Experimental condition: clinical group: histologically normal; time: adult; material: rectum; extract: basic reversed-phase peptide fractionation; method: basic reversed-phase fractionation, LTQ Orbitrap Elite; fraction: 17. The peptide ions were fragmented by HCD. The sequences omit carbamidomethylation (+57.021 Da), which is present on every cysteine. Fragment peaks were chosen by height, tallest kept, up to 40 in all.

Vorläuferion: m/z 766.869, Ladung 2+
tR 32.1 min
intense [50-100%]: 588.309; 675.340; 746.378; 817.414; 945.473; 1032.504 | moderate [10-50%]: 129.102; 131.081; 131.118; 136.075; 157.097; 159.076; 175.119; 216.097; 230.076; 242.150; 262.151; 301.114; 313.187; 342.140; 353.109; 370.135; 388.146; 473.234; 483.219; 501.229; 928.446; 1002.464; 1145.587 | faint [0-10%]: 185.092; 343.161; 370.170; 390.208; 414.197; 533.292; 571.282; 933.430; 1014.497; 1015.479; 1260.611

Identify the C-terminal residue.
Arginine, written R.

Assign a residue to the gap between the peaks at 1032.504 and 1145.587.
The interval measures 113.083 and matches leucine or isoleucine (L/I), residue mass 113.084.

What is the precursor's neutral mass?
Neutral mass = 2 × (m/z − 1.00728) = 1531.723 Da.

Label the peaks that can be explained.
y1 +R (175.119), y2 +S (262.151), y4 +GA (390.208), y6 +PT (588.309), y7 +S (675.340), y8 +A (746.378), y9 +A (817.414), y10 +Q (945.473), y11 +S (1032.504), y12 +L (1145.587), y13 +D (1260.611), b2 +SA (159.076), b3 +G (216.097), b5 +GD (388.146), b6 +L (501.229), y6-NH3 (571.282), y10-NH3 (928.446), y11-H2O (1014.497), y11-NH3 (1015.479), b5-H2O (370.135), b6-H2O (483.219), a2 (131.081), a6 (473.234), internal SP-CO (157.097), internal SP (185.092), internal GGD (230.076), internal AGGD (301.114), internal GGDL (343.161), internal PTGAS (414.197)

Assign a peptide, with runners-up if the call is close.
SAGGDLSQAASPTGASR
Conf.: 99%
Competing matches: none found

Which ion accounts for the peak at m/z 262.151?
m/z 262.151 represents y2, namely the last 2 residues (SR), charge 1+.

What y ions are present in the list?
y1, y2, y4, y6, y7, y8, y9, y10, y11, y12 and y13.

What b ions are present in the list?
b2, b3, b5 and b6.

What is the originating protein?
Synemin (SYNM, O15061), residues 1153 to 1169.